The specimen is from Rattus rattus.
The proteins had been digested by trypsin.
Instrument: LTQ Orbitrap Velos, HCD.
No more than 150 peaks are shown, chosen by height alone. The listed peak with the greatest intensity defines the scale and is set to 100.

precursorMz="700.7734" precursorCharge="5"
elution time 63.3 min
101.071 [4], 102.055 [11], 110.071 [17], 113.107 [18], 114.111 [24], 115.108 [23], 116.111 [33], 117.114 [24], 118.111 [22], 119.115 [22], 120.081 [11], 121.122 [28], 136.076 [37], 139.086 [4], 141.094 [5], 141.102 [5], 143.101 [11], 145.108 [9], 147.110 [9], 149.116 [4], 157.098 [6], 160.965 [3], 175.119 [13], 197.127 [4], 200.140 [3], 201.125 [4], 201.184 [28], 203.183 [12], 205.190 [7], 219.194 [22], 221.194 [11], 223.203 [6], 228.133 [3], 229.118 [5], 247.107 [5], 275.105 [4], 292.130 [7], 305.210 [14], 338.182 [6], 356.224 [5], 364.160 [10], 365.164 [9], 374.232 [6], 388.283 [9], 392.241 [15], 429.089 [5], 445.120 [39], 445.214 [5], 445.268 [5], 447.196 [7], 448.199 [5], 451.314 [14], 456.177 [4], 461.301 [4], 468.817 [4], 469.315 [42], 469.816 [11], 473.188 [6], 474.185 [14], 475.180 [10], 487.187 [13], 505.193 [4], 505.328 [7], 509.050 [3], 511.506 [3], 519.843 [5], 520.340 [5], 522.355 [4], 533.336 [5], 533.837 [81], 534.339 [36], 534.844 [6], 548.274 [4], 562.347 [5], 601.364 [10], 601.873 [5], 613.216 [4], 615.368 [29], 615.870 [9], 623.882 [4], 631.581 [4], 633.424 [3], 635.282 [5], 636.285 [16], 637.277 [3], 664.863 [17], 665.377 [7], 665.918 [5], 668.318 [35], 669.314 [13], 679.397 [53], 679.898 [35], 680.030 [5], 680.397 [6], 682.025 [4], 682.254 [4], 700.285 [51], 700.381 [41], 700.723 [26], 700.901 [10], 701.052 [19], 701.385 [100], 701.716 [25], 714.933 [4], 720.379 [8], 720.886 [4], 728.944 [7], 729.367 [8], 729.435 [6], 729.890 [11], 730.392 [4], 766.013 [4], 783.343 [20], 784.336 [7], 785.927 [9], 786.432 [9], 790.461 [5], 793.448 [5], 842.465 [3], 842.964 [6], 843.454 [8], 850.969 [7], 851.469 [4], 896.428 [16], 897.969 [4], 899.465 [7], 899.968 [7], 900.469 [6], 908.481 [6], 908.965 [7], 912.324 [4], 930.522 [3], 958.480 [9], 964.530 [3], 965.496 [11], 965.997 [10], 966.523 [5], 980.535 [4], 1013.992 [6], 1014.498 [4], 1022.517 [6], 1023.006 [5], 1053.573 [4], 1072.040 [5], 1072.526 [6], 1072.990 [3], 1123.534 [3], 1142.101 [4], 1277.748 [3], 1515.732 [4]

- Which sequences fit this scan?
  [iTRAQ8plex]-SIK[iTRAQ8plex]EYQVEDDNLEK[iTRAQ8plex]LDGC[Carbamidomethyl]IYR (99%)

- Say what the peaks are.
  101.071 [immonium Q], 102.055 [immonium E], 113.107 [reporter], 114.111 [reporter], 115.108 [reporter], 116.111 [reporter], 117.114 [reporter], 118.111 [reporter], 119.115 [reporter], 121.122 [reporter], 136.076 [immonium Y], 175.119 [y1+], 200.140 [QV-CO internal], 201.125 [VE-CO internal], 228.133 [QV internal], 229.118 [VE internal], 292.130 [YQ internal], 305.210 [cleaved tag], 338.182 [y2+], 392.241 [b1+], 469.315 [b3++], 469.816 [b3++ 13C], 505.328 [b2+], 533.837 [b4++], 534.339 [b4++ 13C], 534.844 [b4++ 13C2], 562.347 [K[iTRAQ8plex]E internal], 615.368 [b5++], 615.870 [b5++ 13C], 664.863 [y8++], 668.318 [y5+], 669.314 [y5+ 13C], 679.397 [b6++], 679.898 [b6++ 13C], 680.397 [b6++ 13C2], 720.379 [y9-H2O++], 720.886 [y9-H2O++ 13C], 728.944 [b7++], 729.435 [b7++ 13C], 783.343 [y6+], 784.336 [y6+ 13C], 785.927 [y10++], 786.432 [y10++ 13C], 790.461 [EK[iTRAQ8plex]LD internal], 793.448 [b8++], 842.465 [b9-NH3++], 842.964 [y11++], 843.454 [y11++ 13C], 850.969 [b9++], 851.469 [b9++ 13C], 896.428 [y7+], 899.465 [b10-H2O++], 899.968 [b10-H2O++ 13C], 900.469 [b10-H2O++ 13C2], 908.481 [b10++], 965.496 [b11++], 965.997 [b11++ 13C], 1013.992 [y14-NH3++], 1014.498 [y14-NH3++ 13C], 1022.517 [y14++], 1023.006 [y14++ 13C], 1072.040 [y15++], 1072.526 [y15++ 13C]

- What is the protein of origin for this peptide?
  Cell cycle progression 1 (Ccpg1, A0A8I5ZKK0, Rattus norvegicus), residues 749 to 769.

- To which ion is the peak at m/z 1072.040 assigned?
  For m/z 1072.040, the assignment is y15++: the last 15 residues (VEDDNLEKLDGCIYR), charge 2+.

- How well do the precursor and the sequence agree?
  Using the theoretical m/z of 700.7759, one obtains an error of -3.6 ppm.